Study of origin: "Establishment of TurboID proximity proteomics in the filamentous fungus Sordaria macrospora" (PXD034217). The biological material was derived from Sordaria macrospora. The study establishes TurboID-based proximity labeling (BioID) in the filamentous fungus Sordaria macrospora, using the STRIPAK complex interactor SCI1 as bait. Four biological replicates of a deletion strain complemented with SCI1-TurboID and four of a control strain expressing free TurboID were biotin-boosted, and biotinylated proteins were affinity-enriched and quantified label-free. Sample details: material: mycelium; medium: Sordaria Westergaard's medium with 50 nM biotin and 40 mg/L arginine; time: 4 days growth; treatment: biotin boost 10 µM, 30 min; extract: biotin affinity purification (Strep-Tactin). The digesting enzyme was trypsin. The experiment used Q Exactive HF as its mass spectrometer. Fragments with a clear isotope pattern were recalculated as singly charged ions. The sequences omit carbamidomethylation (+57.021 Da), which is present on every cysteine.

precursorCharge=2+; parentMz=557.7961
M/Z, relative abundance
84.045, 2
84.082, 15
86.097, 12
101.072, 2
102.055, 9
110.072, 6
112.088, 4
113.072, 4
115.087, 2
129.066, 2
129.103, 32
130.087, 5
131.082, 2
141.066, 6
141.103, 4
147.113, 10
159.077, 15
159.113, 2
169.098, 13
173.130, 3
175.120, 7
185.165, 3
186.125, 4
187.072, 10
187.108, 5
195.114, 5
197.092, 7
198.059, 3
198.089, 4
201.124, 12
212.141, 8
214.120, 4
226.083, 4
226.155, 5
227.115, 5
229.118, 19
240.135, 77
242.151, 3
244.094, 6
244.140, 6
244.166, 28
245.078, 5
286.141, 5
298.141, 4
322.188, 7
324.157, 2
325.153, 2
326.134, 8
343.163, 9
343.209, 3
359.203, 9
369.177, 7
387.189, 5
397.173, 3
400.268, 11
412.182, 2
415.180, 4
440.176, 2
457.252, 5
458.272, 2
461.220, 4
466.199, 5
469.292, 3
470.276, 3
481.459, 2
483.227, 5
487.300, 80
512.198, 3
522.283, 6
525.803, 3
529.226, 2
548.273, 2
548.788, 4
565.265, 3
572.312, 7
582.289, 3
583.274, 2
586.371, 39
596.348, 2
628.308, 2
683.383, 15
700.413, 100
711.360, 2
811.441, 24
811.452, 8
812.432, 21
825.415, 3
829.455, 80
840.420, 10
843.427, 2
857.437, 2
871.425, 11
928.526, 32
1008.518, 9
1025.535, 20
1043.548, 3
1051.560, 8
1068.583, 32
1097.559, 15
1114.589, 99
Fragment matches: y1 = 147.113, y2 = 244.166, y3 = 400.268, y4 = 487.300, y5 = 586.371, y6 = 700.413, y7 = 829.455, y8 = 928.526, y9 = 1043.548, y9²⁺ = 522.283, b2 = 187.072, b3 = 286.141, b4 = 415.180, b5 = 529.226, b8 = 871.425, y1-H2O = 129.103, y1-NH3 = 130.087, y2-H2O = 226.155, y4-H2O = 469.292, y4-NH3 = 470.276, y6-NH3 = 683.383, y7-H2O = 811.441, y7-NH3 = 812.432, y9-H2O = 1025.535, b4-H2O = 397.173, b5-NH3 = 512.198, a2 = 159.077, a4 = 387.189, p-H2O²⁺ = 548.788, p = 1114.589, int(VS-CO) = 159.113, int(VS-H2O) = 169.098, int(NV-CO) = 186.125, int(VS) = 187.108, int(VE-CO) = 201.124, int(NV) = 214.120, int(EN-H2O) = 226.083, int(VE) = 229.118, int(EN) = 244.094, int(SR) = 244.140, int(VEN-H2O) = 325.153, int(VEN) = 343.163, int(VSR) = 343.209, int(NVSR) = 457.252, imm. E-H2O = 84.045, imm. K-NH3 = 84.082, imm. E = 102.055, imm. R-NH3 = 112.088
Possible peptides:
- AS[+27.9949]VENVSRPK (prob. 0.85)
- another sequence or form (prob. 0.15)
Chemical formula: C46H79N15O17 | Precursor mass error: -0.2 ppm | Share of listed intensity explained: 70% | Source protein: Pyruvate carboxylase (SMACR_05967, A0A8S8ZUM7) | Position in protein: 1064-1073 | Order not shown by the fragments: none